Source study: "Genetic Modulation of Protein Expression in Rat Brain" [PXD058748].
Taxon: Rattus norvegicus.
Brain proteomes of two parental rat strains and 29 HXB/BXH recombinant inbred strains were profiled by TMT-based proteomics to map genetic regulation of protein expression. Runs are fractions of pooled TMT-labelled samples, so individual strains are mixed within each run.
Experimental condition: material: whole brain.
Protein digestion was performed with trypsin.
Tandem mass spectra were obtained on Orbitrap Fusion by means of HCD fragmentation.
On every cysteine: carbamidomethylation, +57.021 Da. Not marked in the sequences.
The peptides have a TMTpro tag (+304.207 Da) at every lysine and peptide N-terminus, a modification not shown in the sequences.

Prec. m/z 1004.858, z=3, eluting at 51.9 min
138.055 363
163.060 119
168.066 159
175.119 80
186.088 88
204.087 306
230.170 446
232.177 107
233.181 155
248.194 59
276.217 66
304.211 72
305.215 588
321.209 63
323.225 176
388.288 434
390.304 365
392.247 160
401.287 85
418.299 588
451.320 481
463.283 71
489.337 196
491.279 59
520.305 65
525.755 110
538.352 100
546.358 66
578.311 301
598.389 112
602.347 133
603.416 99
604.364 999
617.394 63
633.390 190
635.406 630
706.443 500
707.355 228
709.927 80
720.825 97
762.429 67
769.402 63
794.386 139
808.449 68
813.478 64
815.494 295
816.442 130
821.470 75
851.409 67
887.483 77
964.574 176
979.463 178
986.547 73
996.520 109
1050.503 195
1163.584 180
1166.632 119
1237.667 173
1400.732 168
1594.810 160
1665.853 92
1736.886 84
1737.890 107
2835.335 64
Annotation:
- y1, 451.320
- y5, 964.574
- y7, 1166.632
- y8, 1237.667
- y9, 1400.732
- y10^2, 769.402
- y11, 1594.810
- y12, 1665.853
- y13, 1736.886
- b1, 392.247
- b2, 463.283
- b3, 578.311
- b4, 707.355
- b5, 794.386
- b6, 851.409
- b7, 979.463
- b8, 1050.503
- b9, 1163.584
- tag ion, 305.215
- y13 13C, 1737.890
Peptide call: SADESGQALLAAGHYASDEVREK
Confidence: high, 99%
Modified residues: only the fixed ones | Matched intensity: 31% | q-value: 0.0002 | Measured neutral mass: 3011.552 Da | Residues the ladder does not order: S17-D18, E19-E22